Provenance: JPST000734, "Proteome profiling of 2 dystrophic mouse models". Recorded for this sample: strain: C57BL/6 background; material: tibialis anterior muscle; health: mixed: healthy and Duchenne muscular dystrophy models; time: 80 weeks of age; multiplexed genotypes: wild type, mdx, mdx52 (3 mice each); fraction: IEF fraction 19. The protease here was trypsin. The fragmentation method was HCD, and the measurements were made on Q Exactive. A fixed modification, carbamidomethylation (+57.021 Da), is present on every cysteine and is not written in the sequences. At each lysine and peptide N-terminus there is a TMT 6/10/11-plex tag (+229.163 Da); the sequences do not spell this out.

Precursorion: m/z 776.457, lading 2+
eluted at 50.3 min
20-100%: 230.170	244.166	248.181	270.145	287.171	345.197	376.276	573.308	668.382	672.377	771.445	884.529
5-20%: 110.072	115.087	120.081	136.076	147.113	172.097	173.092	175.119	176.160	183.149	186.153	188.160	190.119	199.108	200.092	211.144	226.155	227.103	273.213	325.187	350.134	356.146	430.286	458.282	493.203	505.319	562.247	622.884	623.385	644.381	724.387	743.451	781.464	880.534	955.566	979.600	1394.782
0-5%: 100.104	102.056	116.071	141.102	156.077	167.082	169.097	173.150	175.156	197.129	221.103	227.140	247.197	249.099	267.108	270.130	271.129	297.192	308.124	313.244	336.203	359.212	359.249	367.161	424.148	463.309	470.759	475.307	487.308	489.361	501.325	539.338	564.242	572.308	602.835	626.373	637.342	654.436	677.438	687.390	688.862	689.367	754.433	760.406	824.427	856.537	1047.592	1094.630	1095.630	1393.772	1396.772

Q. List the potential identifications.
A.
- DIDVVIYEK | 99%

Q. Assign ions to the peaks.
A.
imm E: 102.06
imm Y: 136.08
intact tag: 230.17
b1: 345.20
y1-17: 359.25
y1: 376.28
a2: 430.29
b2: 458.28
y2-18: 487.31
y2: 505.32
b3: 573.31
a4: 644.38
y3: 668.38
b4: 672.38
a5: 743.45
b5: 771.45
y4: 781.46
a6: 856.54
y5: 880.53
b6: 884.53
y6: 979.60
b7: 1047.59
y7: 1094.63

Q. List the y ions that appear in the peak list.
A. y1, y2, y3, y4, y5, y6 and y7.

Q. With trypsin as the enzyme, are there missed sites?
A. Zero.